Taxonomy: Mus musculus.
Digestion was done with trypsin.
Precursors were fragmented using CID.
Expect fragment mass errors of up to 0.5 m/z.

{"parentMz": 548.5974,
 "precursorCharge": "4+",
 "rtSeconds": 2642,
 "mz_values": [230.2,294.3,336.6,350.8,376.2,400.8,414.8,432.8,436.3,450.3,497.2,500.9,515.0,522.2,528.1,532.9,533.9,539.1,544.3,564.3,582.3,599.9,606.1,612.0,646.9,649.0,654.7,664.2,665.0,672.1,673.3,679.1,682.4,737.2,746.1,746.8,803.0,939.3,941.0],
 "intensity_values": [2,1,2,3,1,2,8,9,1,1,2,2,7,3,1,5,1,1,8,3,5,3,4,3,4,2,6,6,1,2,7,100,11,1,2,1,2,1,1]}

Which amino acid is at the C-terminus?
It is lysine (K).

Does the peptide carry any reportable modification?
Yes. Reportable: a TMT 6/10/11-plex tag on the N-terminus, a TMT 6/10/11-plex tag on K1, a TMT 6/10/11-plex tag on K10 and a TMT 6/10/11-plex tag on K11.

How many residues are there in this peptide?
It has 11 residues.

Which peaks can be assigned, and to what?
432.8  y3 2+
532.9  y5 2+
582.3  y6 2+
646.9  y7 2+
350.8  b2 2+
414.8  b3 2+
515.0  b5 2+
564.3  b6 2+
599.9  b7 2+
673.3  y8-H2O 2+
682.4  y8 2+ or b2-H2O
544.3  precursor-H2O 4+

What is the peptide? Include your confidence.
1. (+229.16)-K(+229.16)LQAEVAEMK(+229.16)K(+229.16) (confidence 99%)

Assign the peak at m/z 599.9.
The ion b7 2+ gives the peak at m/z 599.9; it corresponds to the first 7 residues (KLQAEVA), charge 2+.